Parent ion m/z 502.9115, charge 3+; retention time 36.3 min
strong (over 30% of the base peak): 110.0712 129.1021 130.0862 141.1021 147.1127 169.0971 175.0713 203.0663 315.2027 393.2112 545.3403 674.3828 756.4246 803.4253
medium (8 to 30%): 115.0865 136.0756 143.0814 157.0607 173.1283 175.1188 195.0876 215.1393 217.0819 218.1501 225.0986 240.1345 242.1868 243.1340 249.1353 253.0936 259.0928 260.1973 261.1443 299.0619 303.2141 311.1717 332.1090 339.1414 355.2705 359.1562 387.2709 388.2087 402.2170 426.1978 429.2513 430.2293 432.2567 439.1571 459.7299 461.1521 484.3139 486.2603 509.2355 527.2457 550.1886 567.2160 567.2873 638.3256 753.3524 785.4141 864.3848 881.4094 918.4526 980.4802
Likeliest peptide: PAAADTVQDAHDPAK
Certainty: very high, 99%
Modified residues: none
Chemical formula: C63H99N19O24
Precursor mass error: +1.1 ppm
Intensity explained: 42%
Observed mass: 1505.713 Da
Termini: one end was not made by the enzyme
Order not shown by the fragments: P1-A2
Labelled peaks: y1 147.1127 | y2 218.1501 | y3 315.2027 | y4 430.2293 | y5 567.2873 | y6 638.3256 | y7 753.3524 | y8 881.4094 | y9 980.4802 | b2 169.0971 | b3 240.1345 | b4 311.1717 | b5 426.1978 | b6 527.2457 | y1-H2O 129.1021 | y1-NH3 130.0862 | y8-NH3 864.3848 | b6-H2O 509.2355 | a2 141.1021 | int. AADT 359.1562 | int. DAHD 439.1571 | Imm-H 110.0712

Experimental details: Peptides were produced with trypsin as the protease. For these measurements the instrument was Orbitrap Exploris 480 and fragmentation was done by HCD.